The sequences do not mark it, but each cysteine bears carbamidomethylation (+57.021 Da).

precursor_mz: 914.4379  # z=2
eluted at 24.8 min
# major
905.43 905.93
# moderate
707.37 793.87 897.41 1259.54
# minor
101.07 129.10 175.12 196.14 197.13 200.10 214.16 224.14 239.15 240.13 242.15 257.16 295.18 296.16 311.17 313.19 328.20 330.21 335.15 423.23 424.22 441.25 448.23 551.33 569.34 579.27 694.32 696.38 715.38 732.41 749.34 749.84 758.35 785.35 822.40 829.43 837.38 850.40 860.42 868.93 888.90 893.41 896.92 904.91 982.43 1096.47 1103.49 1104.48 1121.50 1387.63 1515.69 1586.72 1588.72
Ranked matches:
1. QLAQKYNCDKMICR (0.99)
Modified residues: only the fixed ones | Bonds covered: 13 of 13 | Organism: Homo sapiens | Precursor neutral mass: 1826.861 Da | Order taken from the database: none
Assignments:
175.12: y1
335.15: y2
448.23: y3
579.27: y4
707.37: y5
822.40: y6
982.43: y7
1096.47: y8
1259.54: y9
1387.63: y10
694.32: y10++
1515.69: y11
758.35: y11++
1586.72: y12
793.87: y12++
850.40: y13++
242.15: b2
313.19: b3
441.25: b4
569.34: b5
732.41: b6
1121.50: b9
749.34: y11-H2O++
749.84: y11-NH3++
785.35: y12-NH3++
224.14: b2-H2O
295.18: b3-H2O
296.16: b3-NH3
423.23: b4-H2O
424.22: b4-NH3
551.33: b5-H2O
715.38: b6-NH3
829.43: b7-NH3
1103.49: b9-H2O
1104.48: b9-NH3
101.07: a1
214.16: a2
905.43: precursor-H2O++
905.93: precursor-NH3++
200.10: int AQ
257.16: int QK
328.20: int AQK

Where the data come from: The analysed material came from Homo sapiens. Recorded for this sample: strain: K562; material: cytoplasmic fraction; extract: total protein; method: nanoLC-MS/MS Q Exactive Plus, data-dependent. The proteins had been digested by trypsin. These are HCD spectra.